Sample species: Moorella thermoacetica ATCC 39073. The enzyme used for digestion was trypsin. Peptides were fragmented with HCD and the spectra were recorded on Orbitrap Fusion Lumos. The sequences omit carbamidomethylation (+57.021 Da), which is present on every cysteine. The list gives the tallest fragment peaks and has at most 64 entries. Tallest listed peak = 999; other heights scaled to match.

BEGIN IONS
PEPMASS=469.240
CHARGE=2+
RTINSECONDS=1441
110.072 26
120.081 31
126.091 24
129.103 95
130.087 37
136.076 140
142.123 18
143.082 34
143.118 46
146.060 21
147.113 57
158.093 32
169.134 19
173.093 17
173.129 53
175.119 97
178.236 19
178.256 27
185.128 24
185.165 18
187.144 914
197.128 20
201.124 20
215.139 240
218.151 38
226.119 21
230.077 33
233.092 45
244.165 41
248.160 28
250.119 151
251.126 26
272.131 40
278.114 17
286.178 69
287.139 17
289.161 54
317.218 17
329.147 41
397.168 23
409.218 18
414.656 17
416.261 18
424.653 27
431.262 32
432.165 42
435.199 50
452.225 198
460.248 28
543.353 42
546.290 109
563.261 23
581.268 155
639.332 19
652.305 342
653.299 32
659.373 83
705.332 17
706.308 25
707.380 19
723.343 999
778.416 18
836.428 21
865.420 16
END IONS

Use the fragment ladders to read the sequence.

The neutral mass is 936.465 Da for the 2+ precursor at m/z 469.240.

In the y series, reading runs from the C-terminus and begins at water plus a proton (19.018):
y1 175.119: +156.101 = R
y 289.161: +114.042 = maybe N, or G + G
y 452.225: +163.064 = Y
y 581.268: +129.043 = E
y 652.305: +71.037 = A
y 723.343: +71.038 = A
y 836.428: +113.085 = L/I
From the final y ion to the whole peptide (MH+): 101.04 = T

Reading the b ions from the N-terminus, with a proton (1.007) as the start:
b2 215.139: +214.132 = possibly L/I + T (order not shown)
b3 286.178: +71.039 = A

Together the steps give TLAAEY{114.042}R, with each open stretch written as its mass. Mass does not tell L from I, so L stands for either.

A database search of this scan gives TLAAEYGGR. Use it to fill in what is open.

The gap of 114.042 is GG, calculated 114.043.
Whole peptide: calculated 936.466 Da, measured 936.465.

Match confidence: confident, 99%
Annotation: 136.076 (Y immonium) | 143.082 (int(AA)) | 158.093 (y1-NH3) | 175.119 (y1) | 185.128 (int(LA)) | 187.144 (a2) | 197.128 (b2-H2O) | 215.139 (b2) | 278.114 (int(YGG)) | 286.178 (b3) | 289.161 (y3) | 435.199 (y4-NH3) | 452.225 (y4) | 563.261 (y5-H2O) | 581.268 (y5) | 652.305 (y6) | 705.332 (y7-H2O) | 723.343 (y7) | 836.428 (y8)